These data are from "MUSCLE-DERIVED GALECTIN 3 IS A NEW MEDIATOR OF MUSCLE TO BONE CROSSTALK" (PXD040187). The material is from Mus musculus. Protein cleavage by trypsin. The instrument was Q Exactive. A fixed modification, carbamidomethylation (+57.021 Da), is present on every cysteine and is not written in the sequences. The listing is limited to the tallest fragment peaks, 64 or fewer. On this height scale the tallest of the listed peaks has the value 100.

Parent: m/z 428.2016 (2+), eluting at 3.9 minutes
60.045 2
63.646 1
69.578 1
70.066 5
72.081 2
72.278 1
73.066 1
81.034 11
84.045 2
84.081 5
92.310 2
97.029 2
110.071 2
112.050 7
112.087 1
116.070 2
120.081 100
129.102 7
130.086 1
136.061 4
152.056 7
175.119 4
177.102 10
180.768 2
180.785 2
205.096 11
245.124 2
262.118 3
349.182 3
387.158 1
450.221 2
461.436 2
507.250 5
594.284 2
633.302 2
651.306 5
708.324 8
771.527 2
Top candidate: FGGSGTSSR
Confidence in the match: 0.99
Modifications: none; Chemical formula: C34H54N12O14; Calculated monoisotopic mass: 854.3882 Da; Mass error: +0.5 ppm; Share of listed intensity explained: 69%; Bond coverage: 6 of 8; Species: Mus musculus; Measured neutral mass: 854.389 Da; Specificity: one end was not made by the enzyme; Stretches of unproven order: G5-T6
Peak labels:
60.045 2 S immonium
63.646 1 ?
69.578 1 ?
70.066 5 ?
72.081 2 ?
72.278 1 ?
73.066 1 ?
81.034 11 ?
84.045 2 ?
84.081 5 ?
92.310 2 ?
97.029 2 ?
110.071 2 ?
112.050 7 ?
112.087 1 R-NH3 immonium
116.070 2 ?
120.081 100 F immonium
129.102 7 ?
130.086 1 ?
136.061 4 ?
152.056 7 ?
175.119 4 y1+
177.102 10 a2+
180.768 2 ?
180.785 2 ?
205.096 11 b2+
245.124 2 y2-NH3+
262.118 3 b3+
349.182 3 y3+
387.158 1 ?
450.221 2 ?
461.436 2 ?
507.250 5 y5+
594.284 2 y6+
633.302 2 y7-H2O+
651.306 5 y7+
708.324 8 y8+
771.527 2 ?